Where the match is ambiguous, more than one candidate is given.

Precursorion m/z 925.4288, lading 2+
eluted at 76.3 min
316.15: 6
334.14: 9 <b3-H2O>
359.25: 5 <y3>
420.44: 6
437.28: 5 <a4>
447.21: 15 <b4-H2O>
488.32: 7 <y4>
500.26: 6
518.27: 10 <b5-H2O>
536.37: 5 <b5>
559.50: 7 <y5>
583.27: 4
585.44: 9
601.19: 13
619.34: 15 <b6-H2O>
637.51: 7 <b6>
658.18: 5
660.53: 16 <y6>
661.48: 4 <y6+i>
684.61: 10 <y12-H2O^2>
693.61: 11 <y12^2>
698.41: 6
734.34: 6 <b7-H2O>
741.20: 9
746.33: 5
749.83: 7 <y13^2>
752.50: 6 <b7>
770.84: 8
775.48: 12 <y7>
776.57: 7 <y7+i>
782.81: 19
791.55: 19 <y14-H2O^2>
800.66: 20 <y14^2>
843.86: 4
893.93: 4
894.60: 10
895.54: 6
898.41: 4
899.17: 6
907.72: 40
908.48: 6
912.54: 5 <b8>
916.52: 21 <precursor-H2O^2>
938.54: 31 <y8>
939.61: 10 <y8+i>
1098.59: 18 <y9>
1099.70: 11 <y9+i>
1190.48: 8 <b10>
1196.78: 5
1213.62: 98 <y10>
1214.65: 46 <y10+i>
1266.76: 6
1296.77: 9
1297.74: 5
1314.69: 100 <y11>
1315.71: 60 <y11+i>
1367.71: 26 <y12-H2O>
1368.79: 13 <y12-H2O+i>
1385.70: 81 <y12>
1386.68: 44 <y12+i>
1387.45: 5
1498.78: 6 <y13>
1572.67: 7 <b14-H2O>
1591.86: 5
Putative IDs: {"YSTIATN(deam)C(cam)YDTAEVIK": 0.99}
Calculated mass: 1848.8451 Da; Precursor error: -1.1 ppm; Share of listed intensity explained: 79%; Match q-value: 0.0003; Species: Staphylococcus aureus; Precursor neutral mass: 1848.843 Da

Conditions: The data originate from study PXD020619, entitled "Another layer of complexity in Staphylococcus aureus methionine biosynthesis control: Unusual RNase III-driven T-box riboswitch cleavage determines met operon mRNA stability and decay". Source organism: Staphylococcus aureus subsp. aureus str. Newman. Sample conditions: strain: Newman; material: cells; medium: chemically defined medium without methionine; treatment: methionine addition after methionine deprivation; dose: 10 mM methionine; time: 240 min after methionine addition; method: Orbitrap Elite, label-free. The proteins underwent trypsin digestion. Fragmentation method: CID. Low-resolution MS/MS; allow 0.5 m/z on fragment masses.